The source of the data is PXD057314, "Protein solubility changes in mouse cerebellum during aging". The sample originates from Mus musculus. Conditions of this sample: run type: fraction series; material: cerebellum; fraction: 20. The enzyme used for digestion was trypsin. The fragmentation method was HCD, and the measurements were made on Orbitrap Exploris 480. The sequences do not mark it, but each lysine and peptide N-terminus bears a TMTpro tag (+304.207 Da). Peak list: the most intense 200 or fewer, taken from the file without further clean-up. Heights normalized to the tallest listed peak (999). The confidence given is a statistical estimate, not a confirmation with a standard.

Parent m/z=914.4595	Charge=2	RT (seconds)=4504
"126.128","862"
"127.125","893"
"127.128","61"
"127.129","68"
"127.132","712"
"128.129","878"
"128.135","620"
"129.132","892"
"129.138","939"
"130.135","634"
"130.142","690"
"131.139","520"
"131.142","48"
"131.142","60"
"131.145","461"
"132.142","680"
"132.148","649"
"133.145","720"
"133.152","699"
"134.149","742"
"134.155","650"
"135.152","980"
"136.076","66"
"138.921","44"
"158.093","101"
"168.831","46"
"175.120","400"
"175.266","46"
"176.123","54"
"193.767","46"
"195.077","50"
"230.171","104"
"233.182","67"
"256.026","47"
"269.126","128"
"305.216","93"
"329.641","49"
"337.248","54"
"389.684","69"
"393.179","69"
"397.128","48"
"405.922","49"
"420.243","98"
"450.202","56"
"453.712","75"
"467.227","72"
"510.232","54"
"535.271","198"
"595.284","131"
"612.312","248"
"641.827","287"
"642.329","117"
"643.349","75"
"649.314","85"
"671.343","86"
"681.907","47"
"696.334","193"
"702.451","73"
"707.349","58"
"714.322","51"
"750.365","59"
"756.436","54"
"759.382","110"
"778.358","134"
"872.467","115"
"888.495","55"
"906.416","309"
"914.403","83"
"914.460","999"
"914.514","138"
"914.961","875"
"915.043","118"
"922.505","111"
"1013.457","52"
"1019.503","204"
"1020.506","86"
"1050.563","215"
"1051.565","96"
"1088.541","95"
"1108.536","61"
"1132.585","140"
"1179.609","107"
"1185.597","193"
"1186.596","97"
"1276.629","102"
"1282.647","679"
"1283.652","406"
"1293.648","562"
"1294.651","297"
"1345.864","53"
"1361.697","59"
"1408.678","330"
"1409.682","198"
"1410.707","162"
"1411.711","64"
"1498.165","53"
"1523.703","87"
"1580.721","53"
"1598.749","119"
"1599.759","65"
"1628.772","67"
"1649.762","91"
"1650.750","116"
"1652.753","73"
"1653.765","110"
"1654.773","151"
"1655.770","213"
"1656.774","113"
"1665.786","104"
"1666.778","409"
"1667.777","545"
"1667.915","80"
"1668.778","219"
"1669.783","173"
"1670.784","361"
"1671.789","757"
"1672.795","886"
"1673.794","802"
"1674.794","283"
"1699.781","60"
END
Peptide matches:
1. DDNEQLITQYER, probability 99%
Modifications: only the fixed ones; Molecular formula: C71[13C]7H123N19[15N]2O29; Monoisotopic mass: 1826.8971 Da; Precursor mass error: +4.0 ppm; Protein: C-Jun-amino-terminal kinase-interacting protein 4 (Spag9, Q58A65); Precursor neutral mass: 1826.904 Da; Residues whose order the peaks leave open: Y10-E11
Matched peaks: 126.128 is reporter; 127.125 is reporter; 127.128 is reporter; 127.129 is reporter; 127.132 is reporter; 128.129 is reporter; 128.135 is reporter; 129.132 is reporter; 129.138 is reporter; 130.135 is reporter; 130.142 is reporter; 131.139 is reporter; 131.142 is reporter; 131.142 is reporter; 131.145 is reporter; 132.142 is reporter; 132.148 is reporter; 133.145 is reporter; 133.152 is reporter; 134.149 is reporter; 134.155 is reporter; 135.152 is reporter; 136.076 is imm Y; 158.093 is y(1)-NH3; 175.120 is y(1); 176.123 is y(1) isotope; 305.216 is whole tag; 393.179 is int. TQY; 420.243 is b(1); 450.202 is y(3)-NH3; 467.227 is y(3); 535.271 is b(2); 595.284 is y(4); 649.314 is b(3); 696.334 is y(5); 750.365 is a(4); 778.358 is b(4); 906.416 is b(5); 914.460 is parent++; 914.961 is parent++ isotope; 922.505 is y(7); 1019.503 is b(6); 1020.506 is b(6) isotope; 1050.563 is y(8); 1051.565 is y(8) isotope; 1132.585 is b(7); 1179.609 is y(9); 1276.629 is y(10)-NH3; 1293.648 is y(10); 1294.651 is y(10) isotope; 1361.697 is b(9); 1408.678 is y(11); 1409.682 is y(11) isotope